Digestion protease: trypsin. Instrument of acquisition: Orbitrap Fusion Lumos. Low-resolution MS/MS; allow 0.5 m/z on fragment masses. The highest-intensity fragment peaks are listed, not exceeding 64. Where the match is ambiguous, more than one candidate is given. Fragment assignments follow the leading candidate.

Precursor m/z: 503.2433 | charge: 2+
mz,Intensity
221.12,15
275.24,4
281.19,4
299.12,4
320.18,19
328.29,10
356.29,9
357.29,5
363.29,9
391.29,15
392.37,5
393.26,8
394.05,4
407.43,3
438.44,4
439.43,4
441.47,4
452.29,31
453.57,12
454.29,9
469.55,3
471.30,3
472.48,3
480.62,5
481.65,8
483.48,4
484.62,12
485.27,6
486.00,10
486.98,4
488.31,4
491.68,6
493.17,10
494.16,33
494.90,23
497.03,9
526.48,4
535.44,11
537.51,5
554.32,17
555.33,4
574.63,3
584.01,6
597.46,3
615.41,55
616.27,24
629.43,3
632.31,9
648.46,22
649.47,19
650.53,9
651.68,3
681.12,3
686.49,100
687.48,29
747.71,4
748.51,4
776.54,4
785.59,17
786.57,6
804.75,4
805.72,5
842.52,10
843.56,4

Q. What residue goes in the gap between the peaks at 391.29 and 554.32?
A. Between the peaks lies a gap of 163.03, matching tyrosine (Y), for which the residue mass is 163.06.

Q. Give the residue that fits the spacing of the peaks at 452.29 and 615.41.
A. A gap of 163.12 fits tyrosine (Y), residue mass 163.06.

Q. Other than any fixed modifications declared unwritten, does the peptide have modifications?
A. Modifications to report: none.

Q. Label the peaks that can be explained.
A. 452.29 y3 +YNR, 615.41 y4 +Y, 686.49 y5 +A, 785.59 y6 +V, 393.26 y6²⁺, 842.52 y7 +G, 221.12 b2 +YG, 320.18 b3 +V, 391.29 b4 +A, 554.32 b5 +Y, 363.29 a4, 494.16 prec-H2O²⁺, 392.37 b4 iso1, 555.33 b5 iso1, 616.27 y4 iso1, 687.48 y5 iso1, 786.57 y6 iso1, 843.56 y7 iso1

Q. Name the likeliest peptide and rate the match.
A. YGVAYYNR
Confidence: 0.99

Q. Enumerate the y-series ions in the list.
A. y3, y4, y5, y6 and y7.

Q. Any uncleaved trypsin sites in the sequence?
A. Missed sites: 0.

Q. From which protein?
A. Glycoside hydrolase family 1 protein (SELMODRAFT_185578, D8T5C8), residues 118 to 125; it is shared, with other genes numbering 1.